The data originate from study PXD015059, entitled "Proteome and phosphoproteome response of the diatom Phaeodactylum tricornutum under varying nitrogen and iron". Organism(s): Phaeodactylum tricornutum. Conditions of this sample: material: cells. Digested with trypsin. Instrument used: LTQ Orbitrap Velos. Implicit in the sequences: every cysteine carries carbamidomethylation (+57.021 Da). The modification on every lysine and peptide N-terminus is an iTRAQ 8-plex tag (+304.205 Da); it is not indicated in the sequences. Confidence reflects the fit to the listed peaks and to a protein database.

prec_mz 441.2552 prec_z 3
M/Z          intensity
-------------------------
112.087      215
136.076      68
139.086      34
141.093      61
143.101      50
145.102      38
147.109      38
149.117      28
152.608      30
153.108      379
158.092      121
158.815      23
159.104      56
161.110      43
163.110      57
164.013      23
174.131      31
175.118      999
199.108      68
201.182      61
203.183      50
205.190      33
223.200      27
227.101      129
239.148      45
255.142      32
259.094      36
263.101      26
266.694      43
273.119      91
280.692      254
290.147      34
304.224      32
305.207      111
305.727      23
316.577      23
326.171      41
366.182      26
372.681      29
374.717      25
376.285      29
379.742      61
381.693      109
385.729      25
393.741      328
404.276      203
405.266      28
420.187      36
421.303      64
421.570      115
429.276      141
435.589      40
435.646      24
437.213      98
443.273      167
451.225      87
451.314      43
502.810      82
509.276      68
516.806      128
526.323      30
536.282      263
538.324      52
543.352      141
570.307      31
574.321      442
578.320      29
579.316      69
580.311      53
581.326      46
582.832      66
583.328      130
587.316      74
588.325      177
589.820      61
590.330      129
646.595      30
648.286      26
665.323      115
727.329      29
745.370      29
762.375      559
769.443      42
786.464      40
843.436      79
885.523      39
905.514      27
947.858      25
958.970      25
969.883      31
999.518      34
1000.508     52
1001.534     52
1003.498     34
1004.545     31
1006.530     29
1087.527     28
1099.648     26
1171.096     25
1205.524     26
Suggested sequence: VRPEVFDR, probability 0.99
Calculated monoisotopic mass: 1320.7457 Da
Error: -1.4 ppm
Explained intensity: 56%
Backbone bonds with an ion: 7 of 7
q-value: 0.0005
Taxon: Phaeodactylum tricornutum
Precursor neutral mass: 1320.744 Da
Annotation: {"y1": 175.12, "y2": 290.15, "y3": 437.21, "y4": 536.28, "y5": 665.32, "y6": 762.38, "y6++": 381.69, "b1": 404.28, "b2++": 280.69, "b4": 786.46, "b4++": 393.74, "b5++": 443.27, "b6++": 516.81, "b7++": 574.32, "y1-NH3": 158.09, "y2-NH3": 273.12, "y3-NH3": 420.19, "y5-NH3": 648.29, "y6-H2O++": 372.68, "y7-NH3++": 451.23, "b2-NH3": 543.35, "b4-NH3": 769.44, "a1": 376.29, "internal-PE-CO": 199.11, "internal-PE": 227.10, "internal-FD": 263.10, "internal-PEV": 326.17, "imm(R-NH3)": 112.09}